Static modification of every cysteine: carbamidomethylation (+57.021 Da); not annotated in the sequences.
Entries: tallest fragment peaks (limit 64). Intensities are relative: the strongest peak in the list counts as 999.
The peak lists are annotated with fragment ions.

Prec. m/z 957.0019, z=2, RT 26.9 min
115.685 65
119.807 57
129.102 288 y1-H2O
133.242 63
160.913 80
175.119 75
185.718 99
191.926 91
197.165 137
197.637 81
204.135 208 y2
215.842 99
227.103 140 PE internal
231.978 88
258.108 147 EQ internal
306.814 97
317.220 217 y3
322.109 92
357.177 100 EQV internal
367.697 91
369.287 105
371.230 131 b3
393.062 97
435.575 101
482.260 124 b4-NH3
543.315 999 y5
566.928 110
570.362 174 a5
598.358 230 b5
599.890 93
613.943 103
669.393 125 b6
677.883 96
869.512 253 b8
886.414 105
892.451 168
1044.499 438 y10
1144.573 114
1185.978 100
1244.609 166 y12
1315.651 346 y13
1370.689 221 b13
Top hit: KIEQVATVSANNDPEIGK (prob. 0.90)
PTMs: none; Theoretical neutral mass: 1911.9902 Da; Intensity explained: 64%; Order not shown by the fragments: K1-E3, Q4-V5, T7-V8, S9-D13, P14-E15, G17-K18

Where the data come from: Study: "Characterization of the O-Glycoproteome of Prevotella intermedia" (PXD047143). The sample analysed here came from Prevotella intermedia ATCC 25611 = DSM 20706. Conditions of this sample: strain: ATCC 25611. Cleaved with trypsin. Run on Orbitrap Fusion Lumos.